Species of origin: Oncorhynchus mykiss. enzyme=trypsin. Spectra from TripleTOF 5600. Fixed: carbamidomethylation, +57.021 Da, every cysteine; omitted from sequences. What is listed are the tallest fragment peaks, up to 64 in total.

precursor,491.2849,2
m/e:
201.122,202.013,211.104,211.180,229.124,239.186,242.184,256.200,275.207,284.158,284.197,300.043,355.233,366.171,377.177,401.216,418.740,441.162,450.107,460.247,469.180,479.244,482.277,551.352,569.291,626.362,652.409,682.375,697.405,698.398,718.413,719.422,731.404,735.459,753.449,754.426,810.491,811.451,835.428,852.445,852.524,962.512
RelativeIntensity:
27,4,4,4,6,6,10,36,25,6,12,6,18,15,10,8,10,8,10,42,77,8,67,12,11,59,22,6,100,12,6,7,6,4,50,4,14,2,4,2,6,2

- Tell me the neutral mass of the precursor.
  980.555 Da; that is (m/z − 1.00728) times 2.

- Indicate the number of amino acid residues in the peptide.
  Peptide length = 8 residues.

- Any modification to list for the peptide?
  The answer is no.

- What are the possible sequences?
  EVTTYIKK
Match confidence: firm, 99%

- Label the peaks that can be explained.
  a2 201.122; b2-18 211.104; y2 275.207; parent-18^2 482.277; y4 551.352; y5 652.409; y6 753.449; y7 852.524

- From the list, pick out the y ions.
  y2, y4, y5, y6 and y7.

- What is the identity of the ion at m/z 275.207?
  m/z 275.207 corresponds to y2, i.e. the last 2 residues (KK), charge 1+.

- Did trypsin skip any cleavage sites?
  1, located after K7.

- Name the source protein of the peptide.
  Elongation factor 1-alpha (A0A8C7W965), residues 173 to 180 (other genes whose proteins hold it: 6).